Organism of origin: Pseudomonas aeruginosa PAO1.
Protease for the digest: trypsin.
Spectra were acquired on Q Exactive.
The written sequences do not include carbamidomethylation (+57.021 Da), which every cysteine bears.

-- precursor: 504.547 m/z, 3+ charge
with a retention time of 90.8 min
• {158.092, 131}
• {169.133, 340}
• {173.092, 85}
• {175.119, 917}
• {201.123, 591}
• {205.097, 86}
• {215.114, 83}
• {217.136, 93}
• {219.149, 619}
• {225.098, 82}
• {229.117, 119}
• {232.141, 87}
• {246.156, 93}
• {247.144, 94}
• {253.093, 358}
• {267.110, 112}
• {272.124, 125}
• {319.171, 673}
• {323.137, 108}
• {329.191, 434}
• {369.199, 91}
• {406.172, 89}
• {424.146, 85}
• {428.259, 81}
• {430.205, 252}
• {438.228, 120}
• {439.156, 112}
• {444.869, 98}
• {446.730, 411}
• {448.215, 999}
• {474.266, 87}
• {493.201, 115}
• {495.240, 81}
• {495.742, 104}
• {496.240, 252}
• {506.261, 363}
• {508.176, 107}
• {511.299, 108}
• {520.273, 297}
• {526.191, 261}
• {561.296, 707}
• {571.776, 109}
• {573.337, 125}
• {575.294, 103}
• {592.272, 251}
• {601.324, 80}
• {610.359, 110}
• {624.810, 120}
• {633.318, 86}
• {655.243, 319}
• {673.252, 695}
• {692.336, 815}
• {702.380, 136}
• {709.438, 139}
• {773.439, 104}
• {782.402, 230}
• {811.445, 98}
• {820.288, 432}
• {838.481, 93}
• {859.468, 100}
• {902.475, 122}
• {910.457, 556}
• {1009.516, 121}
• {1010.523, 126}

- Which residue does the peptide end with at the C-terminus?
  R, that is, arginine.

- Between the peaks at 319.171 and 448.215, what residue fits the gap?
  Gap of 129.044 observed, consistent with residue mass 129.043 for glutamate (E).

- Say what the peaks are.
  {"175.119": "y1", "232.141": "y2", "319.171": "y3", "448.215": "y4", "561.296": "y5", "692.336": "y6", "253.093": "b2", "439.156": "b4", "526.191": "b5", "673.252": "b6", "820.288": "b7", "158.092": "y1-NH3", "215.114": "y2-NH3", "430.205": "y4-H2O", "508.176": "b5-H2O", "655.243": "b6-H2O", "225.098": "a2"}

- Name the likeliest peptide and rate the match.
  DHGESFM[+15.9949]MLESGR
Conf.: confident, 99%

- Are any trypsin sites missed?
  Missed sites: 0.

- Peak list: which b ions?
  b2, b4, b5, b6 and b7.